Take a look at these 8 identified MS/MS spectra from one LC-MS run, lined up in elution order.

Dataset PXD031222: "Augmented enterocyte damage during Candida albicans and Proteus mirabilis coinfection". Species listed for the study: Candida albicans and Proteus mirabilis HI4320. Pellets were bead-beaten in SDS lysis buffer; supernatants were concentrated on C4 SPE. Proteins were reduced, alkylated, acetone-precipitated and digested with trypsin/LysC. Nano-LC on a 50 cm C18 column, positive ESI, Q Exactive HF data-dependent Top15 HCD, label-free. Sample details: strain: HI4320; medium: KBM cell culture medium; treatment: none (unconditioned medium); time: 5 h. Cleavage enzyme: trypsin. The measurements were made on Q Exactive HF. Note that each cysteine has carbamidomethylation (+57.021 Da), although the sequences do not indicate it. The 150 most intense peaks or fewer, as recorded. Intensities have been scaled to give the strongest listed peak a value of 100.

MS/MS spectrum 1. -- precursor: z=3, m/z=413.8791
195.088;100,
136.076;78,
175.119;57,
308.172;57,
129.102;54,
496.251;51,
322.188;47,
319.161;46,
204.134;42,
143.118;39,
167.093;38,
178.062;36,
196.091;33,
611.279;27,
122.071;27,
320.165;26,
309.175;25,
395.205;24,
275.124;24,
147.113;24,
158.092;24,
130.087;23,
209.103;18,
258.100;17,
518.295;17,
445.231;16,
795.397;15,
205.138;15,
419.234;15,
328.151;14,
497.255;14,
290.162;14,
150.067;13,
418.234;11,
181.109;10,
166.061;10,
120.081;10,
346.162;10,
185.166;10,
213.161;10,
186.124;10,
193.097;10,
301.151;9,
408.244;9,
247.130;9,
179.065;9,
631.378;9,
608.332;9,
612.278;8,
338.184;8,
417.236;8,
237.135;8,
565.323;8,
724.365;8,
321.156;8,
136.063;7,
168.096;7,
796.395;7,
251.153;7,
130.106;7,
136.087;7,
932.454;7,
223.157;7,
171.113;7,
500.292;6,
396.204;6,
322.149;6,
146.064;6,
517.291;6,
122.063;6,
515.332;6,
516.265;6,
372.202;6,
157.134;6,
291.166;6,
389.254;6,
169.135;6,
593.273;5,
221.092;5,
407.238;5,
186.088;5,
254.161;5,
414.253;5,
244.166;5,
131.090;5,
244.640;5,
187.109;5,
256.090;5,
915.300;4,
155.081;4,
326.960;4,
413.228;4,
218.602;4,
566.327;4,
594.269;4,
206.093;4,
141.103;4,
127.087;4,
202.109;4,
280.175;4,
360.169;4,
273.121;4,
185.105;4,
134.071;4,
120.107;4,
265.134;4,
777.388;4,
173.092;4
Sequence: AVHHALDTGYR
Confidence in the match: very strong
Modifications: none
Theoretical neutral mass: 1238.6156 Da
Mass error: -0.1 ppm
Ions assigned: 175.119 [y1]; 338.184 [y2]; 395.205 [y3]; 496.251 [y4]; 611.279 [y5]; 724.365 [y6]; 795.397 [y7]; 932.454 [y8]; 171.113 [b2]; 308.172 [b3]; 445.231 [b4]; 516.265 [b5]; 158.092 [y1-NH3]; 321.156 [y2-NH3]; 593.273 [y5-H2O]; 777.388 [y7-H2O]; 290.162 [b3-H2O]; 143.118 [a2]; 280.175 [a3]; 417.236 [a4]; 322.188 [internal HAL]; 346.162 [internal HHA]; 136.076 [imm(Y)]; 291.166 [b3-H2O M+1]; 309.175 [b3 M+1]; 396.204 [y3 M+1]; 497.255 [y4 M+1]; 612.278 [y5 M+1]; 796.395 [y7 M+1]

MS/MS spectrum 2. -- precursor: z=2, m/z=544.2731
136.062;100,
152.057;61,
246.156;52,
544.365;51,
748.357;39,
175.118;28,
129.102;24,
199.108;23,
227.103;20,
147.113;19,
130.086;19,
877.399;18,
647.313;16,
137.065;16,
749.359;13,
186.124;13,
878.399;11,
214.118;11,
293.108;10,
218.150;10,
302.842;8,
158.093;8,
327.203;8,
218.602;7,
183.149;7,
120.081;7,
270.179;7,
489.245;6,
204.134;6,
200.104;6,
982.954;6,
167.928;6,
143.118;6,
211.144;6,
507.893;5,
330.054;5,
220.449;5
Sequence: LPETSAQDAR
Confidence in the match: very strong
Modifications: none
Theoretical neutral mass: 1086.5306 Da
Mass error: +1.0 ppm
Ions assigned: 175.118 [y1]; 246.156 [y2]; 489.245 [y4]; 647.313 [y6]; 748.357 [y7]; 877.399 [y8]; 211.144 [b2]; 158.093 [y1-NH3]; 183.149 [a2]; 749.359 [y7 M+1]; 878.399 [y8 M+1]

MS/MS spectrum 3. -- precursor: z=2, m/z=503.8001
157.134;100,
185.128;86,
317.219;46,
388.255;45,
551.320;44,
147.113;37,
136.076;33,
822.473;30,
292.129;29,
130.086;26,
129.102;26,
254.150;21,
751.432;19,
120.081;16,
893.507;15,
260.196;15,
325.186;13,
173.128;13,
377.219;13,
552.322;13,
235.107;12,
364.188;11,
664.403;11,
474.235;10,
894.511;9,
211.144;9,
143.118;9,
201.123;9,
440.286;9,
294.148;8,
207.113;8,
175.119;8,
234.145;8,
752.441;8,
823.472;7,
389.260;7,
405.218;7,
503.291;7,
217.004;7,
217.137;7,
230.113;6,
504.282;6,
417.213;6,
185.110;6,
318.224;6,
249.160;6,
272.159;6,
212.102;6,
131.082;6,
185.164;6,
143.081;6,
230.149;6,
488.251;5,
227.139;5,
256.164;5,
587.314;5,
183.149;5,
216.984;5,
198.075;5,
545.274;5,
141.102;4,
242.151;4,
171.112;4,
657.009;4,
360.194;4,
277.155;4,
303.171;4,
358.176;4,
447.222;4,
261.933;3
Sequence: LAASIYAGLK
Confidence in the match: very strong
Modifications: none
Theoretical neutral mass: 1005.5859 Da
Mass error: -0.2 ppm
Ions assigned: 147.113 [y1]; 260.196 [y2]; 317.219 [y3]; 388.255 [y4]; 551.320 [y5]; 664.403 [y6]; 751.432 [y7]; 822.473 [y8]; 893.507 [y9]; 185.128 [b2]; 256.164 [b3]; 129.102 [y1-H2O]; 130.086 [y1-NH3]; 325.186 [b4-H2O]; 157.134 [a2]; 143.081 [internal AA]; 143.118 [internal GL-CO]; 171.112 [internal GL]; 173.128 [internal SI-CO]; 201.123 [internal SI]; 207.113 [internal YA-CO]; 212.102 [internal AAS-H2O]; 230.113 [internal AAS]; 235.107 [internal YA]; 242.151 [internal AGL]; 249.160 [internal IY-CO]; 254.150 [internal ASI-H2O]; 272.159 [internal ASI]; 277.155 [internal IY]; 292.129 [internal YAG]; 364.188 [internal SIY]; 136.076 [imm(Y)]; 318.224 [y3 M+1]; 389.260 [y4 M+1]; 552.322 [y5 M+1]; 752.441 [y7 M+1]; 823.472 [y8 M+1]; 894.511 [y9 M+1]

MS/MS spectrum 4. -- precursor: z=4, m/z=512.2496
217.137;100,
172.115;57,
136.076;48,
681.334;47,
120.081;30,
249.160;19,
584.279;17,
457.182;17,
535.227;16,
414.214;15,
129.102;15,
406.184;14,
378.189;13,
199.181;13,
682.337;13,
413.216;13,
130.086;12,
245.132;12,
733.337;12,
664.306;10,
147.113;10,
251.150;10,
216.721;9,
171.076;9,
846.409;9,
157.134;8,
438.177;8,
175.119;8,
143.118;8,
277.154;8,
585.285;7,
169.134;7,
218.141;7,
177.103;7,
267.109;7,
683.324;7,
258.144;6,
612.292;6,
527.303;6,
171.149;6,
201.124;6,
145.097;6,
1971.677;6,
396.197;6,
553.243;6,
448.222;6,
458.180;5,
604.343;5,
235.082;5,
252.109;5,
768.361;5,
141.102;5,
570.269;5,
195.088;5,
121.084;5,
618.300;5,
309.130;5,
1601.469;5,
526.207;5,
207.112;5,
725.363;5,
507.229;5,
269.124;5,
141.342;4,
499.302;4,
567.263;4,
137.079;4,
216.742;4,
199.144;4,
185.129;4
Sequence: MIIYLHGFDSTSPGNHEK
Confidence in the match: strong
Modifications: none
Theoretical neutral mass: 2044.9677 Da
Mass error: +0.8 ppm
Ions assigned: 147.113 [y1]; 413.216 [y3]; 207.112 [y3^2+]; 584.279 [y5]; 681.334 [y6]; 768.361 [y7]; 245.132 [b2]; 683.324 [b12^2+]; 129.102 [y1-H2O]; 130.086 [y1-NH3]; 258.144 [y2-H2O]; 664.306 [y6-NH3]; 217.137 [a2]; 195.088 [internal HG]; 249.160 [internal IY-CO]; 251.150 [internal LH]; 252.109 [internal NH]; 267.109 [internal HE]; 269.124 [internal PGN]; 277.154 [internal IY]; 309.130 [internal GNH]; 406.184 [internal PGNH]; 414.214 [internal YLH]; 438.177 [internal GNHE]; 457.182 [internal HGFD]; 535.227 [internal PGNHE]; 120.081 [imm(F)]; 136.076 [imm(Y)]; 121.084 [imm(F) M+1]; 137.079 [imm(Y) M+1]; 218.141 [a2 M+1]; 585.285 [y5 M+1]; 682.337 [y6 M+1]

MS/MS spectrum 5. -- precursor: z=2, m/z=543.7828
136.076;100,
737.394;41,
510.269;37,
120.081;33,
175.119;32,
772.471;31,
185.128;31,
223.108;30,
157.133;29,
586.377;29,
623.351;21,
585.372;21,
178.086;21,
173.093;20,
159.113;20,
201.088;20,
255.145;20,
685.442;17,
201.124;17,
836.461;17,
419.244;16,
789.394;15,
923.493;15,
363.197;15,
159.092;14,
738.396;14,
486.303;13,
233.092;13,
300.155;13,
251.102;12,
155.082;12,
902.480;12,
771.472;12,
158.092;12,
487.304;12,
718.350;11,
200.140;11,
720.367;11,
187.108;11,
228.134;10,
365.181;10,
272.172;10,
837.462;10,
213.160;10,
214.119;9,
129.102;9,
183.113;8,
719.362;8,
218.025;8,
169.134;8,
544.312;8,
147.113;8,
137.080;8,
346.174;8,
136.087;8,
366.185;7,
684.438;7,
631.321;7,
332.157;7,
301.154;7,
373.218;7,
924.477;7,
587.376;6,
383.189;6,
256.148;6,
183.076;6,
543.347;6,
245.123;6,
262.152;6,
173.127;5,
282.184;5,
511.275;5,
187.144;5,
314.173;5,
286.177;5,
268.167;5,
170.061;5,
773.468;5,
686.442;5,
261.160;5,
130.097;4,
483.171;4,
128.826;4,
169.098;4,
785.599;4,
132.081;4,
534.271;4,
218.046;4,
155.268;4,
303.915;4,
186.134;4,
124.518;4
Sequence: YSVNIFTSR
Confidence in the match: very strong
Modifications: none
Theoretical neutral mass: 1085.5506 Da
Mass error: +0.4 ppm
Ions assigned: 175.119 [y1]; 262.152 [y2]; 363.197 [y3]; 510.269 [y4]; 623.351 [y5]; 737.394 [y6]; 836.461 [y7]; 923.493 [y8]; 251.102 [b2]; 158.092 [y1-NH3]; 245.123 [y2-NH3]; 346.174 [y3-NH3]; 720.367 [y6-NH3]; 233.092 [b2-H2O]; 332.157 [b3-H2O]; 223.108 [a2]; 120.081 [imm(F)]; 136.076 [imm(Y)]; 137.080 [imm(Y) M+1]; 511.275 [y4 M+1]; 738.396 [y6 M+1]; 837.462 [y7 M+1]
Further peaks fit a co-eluting peptide: EALSVVLTPR [z=2] - 201.088 [b2]; 272.172 [y2]; 314.173 [b3]; 373.218 [y3]; 486.303 [y4]; 585.372 [y5]; 684.438 [y6]; 771.472 [y7]

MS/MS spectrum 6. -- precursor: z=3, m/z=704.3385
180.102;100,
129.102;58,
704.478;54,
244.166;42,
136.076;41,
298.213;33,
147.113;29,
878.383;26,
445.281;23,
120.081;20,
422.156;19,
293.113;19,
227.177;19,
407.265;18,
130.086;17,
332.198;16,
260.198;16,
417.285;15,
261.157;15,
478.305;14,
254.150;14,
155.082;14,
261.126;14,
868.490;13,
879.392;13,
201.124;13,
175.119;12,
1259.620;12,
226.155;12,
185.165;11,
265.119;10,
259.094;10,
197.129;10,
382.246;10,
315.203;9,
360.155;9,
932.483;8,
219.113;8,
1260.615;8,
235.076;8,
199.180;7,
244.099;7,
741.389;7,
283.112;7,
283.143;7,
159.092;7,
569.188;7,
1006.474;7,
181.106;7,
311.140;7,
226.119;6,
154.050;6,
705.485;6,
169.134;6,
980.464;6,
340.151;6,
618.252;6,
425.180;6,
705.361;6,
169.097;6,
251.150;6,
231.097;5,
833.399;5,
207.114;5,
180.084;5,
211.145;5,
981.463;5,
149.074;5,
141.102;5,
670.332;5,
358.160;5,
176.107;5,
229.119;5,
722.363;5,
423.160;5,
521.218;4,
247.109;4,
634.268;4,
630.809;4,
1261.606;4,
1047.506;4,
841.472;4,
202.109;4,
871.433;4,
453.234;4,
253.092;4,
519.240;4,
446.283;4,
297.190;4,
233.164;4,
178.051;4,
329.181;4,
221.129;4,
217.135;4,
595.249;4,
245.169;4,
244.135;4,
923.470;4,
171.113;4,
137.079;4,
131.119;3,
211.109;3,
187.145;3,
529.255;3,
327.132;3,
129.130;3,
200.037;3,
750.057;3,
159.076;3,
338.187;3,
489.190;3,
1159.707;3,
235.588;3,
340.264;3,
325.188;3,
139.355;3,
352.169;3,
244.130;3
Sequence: IM[+15.9949]YEEVAPGVKPFDEENK
Confidence in the match: strong
Modifications: oxidation on M2
Theoretical neutral mass: 2109.9929 Da
Mass error: +0.4 ppm
Ions assigned: 147.113 [y1]; 261.157 [y2]; 519.240 [y4]; 634.268 [y5]; 878.383 [y7]; 1006.474 [y8]; 1259.620 [y11]; 261.126 [b2]; 129.102 [y1-H2O]; 130.086 [y1-NH3]; 244.130 [y2-NH3]; 197.129 [b2-CH4SO]; 120.081 [imm(F)]; 136.076 [imm(Y)]; 137.079 [imm(Y) M+1]; 879.392 [y7 M+1]; 1260.615 [y11 M+1]
Further peaks fit a co-eluting peptide: FTGNHLYFIAPK [z=2] - 244.166 [y2]; 315.203 [y3]; 670.332 [b6]; 833.399 [b7]; 980.464 [b8]

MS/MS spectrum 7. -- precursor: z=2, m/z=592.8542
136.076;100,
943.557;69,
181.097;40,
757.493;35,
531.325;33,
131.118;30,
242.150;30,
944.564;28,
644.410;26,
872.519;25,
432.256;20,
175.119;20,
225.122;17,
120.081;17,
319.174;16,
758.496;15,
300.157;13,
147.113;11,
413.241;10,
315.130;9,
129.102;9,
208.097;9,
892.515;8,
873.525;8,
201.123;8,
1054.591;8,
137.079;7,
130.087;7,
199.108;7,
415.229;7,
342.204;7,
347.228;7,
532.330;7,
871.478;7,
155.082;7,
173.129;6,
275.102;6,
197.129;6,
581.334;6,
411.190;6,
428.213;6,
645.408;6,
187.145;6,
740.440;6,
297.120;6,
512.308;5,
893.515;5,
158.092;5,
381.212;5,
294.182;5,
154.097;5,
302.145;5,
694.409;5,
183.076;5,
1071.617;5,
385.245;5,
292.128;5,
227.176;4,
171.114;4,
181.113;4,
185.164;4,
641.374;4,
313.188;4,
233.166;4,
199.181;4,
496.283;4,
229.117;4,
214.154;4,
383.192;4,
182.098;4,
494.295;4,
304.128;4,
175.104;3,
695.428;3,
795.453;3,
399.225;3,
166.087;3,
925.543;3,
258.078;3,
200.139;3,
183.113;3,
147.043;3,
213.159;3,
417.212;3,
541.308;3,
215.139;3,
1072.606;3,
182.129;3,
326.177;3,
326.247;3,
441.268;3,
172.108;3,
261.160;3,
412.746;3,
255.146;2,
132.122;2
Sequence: IQADLIVIGSR
Confidence in the match: very strong
Modifications: none
Theoretical neutral mass: 1183.6925 Da
Mass error: +1.2 ppm
Ions assigned: 175.119 [y1]; 319.174 [y3]; 432.256 [y4]; 531.325 [y5]; 644.410 [y6]; 757.493 [y7]; 872.519 [y8]; 943.557 [y9]; 1071.617 [y10]; 242.150 [b2]; 313.188 [b3]; 428.213 [b4]; 158.092 [y1-NH3]; 302.145 [y3-NH3]; 415.229 [y4-NH3]; 925.543 [y9-H2O]; 1054.591 [y10-NH3]; 225.122 [b2-NH3]; 411.190 [b4-NH3]; 214.154 [a2]; 171.114 [internal IG]; 185.164 [internal IV-CO]; 199.181 [internal LI-CO]; 201.123 [internal DL-CO]; 213.159 [internal IV]; 227.176 [internal LI]; 229.117 [internal DL]; 300.157 [internal ADL]; 315.130 [internal QAD]; 326.247 [internal LIV]; 342.204 [internal DLI]; 413.241 [internal ADLI]; 441.268 [internal DLIV]; 532.330 [y5 M+1]; 645.408 [y6 M+1]; 758.496 [y7 M+1]; 873.525 [y8 M+1]; 944.564 [y9 M+1]

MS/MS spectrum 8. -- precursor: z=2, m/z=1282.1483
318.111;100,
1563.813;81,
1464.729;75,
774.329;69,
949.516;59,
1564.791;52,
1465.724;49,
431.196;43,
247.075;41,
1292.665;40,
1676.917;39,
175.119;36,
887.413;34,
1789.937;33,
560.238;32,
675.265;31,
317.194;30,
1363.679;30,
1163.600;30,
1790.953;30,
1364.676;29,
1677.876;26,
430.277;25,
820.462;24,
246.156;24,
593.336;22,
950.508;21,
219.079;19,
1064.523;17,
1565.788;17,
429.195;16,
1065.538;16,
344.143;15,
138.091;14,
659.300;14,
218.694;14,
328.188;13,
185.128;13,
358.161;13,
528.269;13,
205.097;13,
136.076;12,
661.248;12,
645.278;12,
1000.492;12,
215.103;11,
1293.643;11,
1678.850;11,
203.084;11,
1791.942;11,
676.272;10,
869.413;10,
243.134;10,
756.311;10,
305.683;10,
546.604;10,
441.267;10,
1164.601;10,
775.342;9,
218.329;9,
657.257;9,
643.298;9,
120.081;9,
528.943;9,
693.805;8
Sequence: DMALEDVLIVTAEVDENLYLAAR
Confidence in the match: very strong
Modifications: none
Theoretical neutral mass: 2562.2887 Da
Mass error: -2.6 ppm
Ions assigned: 175.119 [y1]; 246.156 [y2]; 317.194 [y3]; 430.277 [y4]; 593.336 [y5]; 820.462 [y7]; 949.516 [y8]; 1064.523 [y9]; 1163.600 [y10]; 1292.665 [y11]; 1363.679 [y12]; 1464.729 [y13]; 1563.813 [y14]; 1676.917 [y15]; 1789.937 [y16]; 247.075 [b2]; 318.111 [b3]; 431.196 [b4]; 560.238 [b5]; 675.265 [b6]; 774.329 [b7]; 887.413 [b8]; 1000.492 [b9]; 657.257 [b6-H2O]; 756.311 [b7-H2O]; 869.413 [b8-H2O]; 219.079 [a2]; 185.128 [internal AL]; 203.084 [internal MA]; 215.103 [internal DV]; 243.134 [internal LE]; 328.188 [internal DVL]; 344.143 [internal EDV]; 358.161 [internal LED]; 429.195 [internal ALED]; 441.267 [internal DVLI]; 136.076 [imm(Y)]; 676.272 [b6 M+1]; 1164.601 [y10 M+1]; 1364.676 [y12 M+1]; 1465.724 [y13 M+1]; 1790.953 [y16 M+1]; 1791.942 [y16 M+2]